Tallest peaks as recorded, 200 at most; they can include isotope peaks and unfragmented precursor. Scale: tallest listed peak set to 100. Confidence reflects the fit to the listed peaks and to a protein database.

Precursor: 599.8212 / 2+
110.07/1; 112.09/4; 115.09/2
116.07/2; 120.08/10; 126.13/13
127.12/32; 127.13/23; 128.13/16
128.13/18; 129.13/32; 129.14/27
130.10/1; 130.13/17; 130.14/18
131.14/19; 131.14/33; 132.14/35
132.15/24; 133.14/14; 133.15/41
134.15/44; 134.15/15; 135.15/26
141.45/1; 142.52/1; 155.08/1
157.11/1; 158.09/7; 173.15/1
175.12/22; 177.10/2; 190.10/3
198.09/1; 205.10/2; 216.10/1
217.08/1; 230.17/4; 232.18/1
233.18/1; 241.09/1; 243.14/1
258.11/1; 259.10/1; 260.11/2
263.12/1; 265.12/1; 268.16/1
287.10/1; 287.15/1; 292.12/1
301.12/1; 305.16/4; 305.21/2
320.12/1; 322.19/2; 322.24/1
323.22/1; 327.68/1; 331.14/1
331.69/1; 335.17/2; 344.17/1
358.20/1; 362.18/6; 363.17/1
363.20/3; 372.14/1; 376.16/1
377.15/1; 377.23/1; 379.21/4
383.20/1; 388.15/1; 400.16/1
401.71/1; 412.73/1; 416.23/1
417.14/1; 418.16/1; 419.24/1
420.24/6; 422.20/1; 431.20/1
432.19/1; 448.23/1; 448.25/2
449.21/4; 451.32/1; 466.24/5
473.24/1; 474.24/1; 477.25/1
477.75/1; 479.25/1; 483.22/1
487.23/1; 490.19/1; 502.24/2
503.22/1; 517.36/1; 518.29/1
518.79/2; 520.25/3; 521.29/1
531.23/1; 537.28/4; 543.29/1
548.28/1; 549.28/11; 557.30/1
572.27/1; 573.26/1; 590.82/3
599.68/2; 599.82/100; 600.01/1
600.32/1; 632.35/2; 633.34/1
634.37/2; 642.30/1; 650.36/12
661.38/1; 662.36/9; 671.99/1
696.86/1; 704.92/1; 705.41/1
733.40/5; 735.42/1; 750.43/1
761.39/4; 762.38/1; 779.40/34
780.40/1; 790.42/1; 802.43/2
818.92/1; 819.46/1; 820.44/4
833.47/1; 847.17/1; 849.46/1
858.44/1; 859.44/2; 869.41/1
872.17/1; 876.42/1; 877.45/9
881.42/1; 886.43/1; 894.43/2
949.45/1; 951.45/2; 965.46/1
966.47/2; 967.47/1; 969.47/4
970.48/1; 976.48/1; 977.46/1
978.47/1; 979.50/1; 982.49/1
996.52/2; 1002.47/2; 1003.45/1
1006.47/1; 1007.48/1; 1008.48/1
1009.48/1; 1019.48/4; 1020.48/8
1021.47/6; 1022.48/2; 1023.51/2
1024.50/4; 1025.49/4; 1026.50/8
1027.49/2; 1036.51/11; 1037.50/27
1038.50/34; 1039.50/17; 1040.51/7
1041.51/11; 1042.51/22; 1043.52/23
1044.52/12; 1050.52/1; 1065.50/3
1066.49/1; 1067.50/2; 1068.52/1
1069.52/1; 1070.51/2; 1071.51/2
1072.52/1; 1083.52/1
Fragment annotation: 112.09 imm(R-17); 120.08 imm(F); 126.13 reporter ion; 127.12 reporter ion; 127.13 reporter ion; 128.13 reporter ion; 128.13 reporter ion; 129.13 reporter ion; 129.14 reporter ion; 130.13 reporter ion; 130.14 reporter ion; 131.14 reporter ion; 131.14 reporter ion; 132.14 reporter ion; 132.15 reporter ion; 133.14 reporter ion; 133.15 reporter ion; 134.15 reporter ion; 134.15 reporter ion; 135.15 reporter ion; 157.11 y(1)-18; 158.09 y(1)-17; 175.12 y(1); 177.10 internal GF-28; 198.09 internal ASG-18; 205.10 internal GF; 216.10 internal ASG; 243.14 internal EI; 305.16 y(2)-17; 305.21 intact tag; 322.19 y(2); 362.18 y(3)-17; 363.17 internal ASGF; 379.21 y(3); 420.24 b(1); 448.23 y(4)-18; 449.21 y(4)-17; 466.24 y(4); 520.25 y(5)-17; 521.29 a(2); 537.28 y(5); 549.28 b(2); 590.82 parent-18^2; 599.82 parent^2; 600.32 parent^2 isotope; 632.35 y(6)-18; 633.34 y(6)-17; 634.37 a(3); 650.36 y(6); 662.36 b(3); 705.41 a(4); 733.40 b(4); 761.39 y(7)-18; 762.38 y(7)-17; 779.40 y(7); 780.40 y(7) isotope; 802.43 b(5)-18; 820.44 b(5); 849.46 a(6); 859.44 b(6)-18; 877.45 b(6)
Best candidate: (tmtpro)-DEIASGFR
Chance of being right: 0.99
Mods: a TMTpro tag on the N-terminus
Mass error: -3.0 ppm
Matched intensity: 69%
Bond coverage: 7 of 7
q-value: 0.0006
Species: Homo sapiens
Precursor neutral mass: 1197.628 Da
Cleavage: one end was not made by the enzyme
Order taken from the database: none

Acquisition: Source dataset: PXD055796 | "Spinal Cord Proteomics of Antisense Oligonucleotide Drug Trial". Sample: Homo sapiens. Recorded for this sample: run type: fraction series; material: spinal cord tissue; extract: high-pH reversed-phase peptide fraction; fraction: 55. Protein cleavage by trypsin. Acquired on Orbitrap Astral with HCD.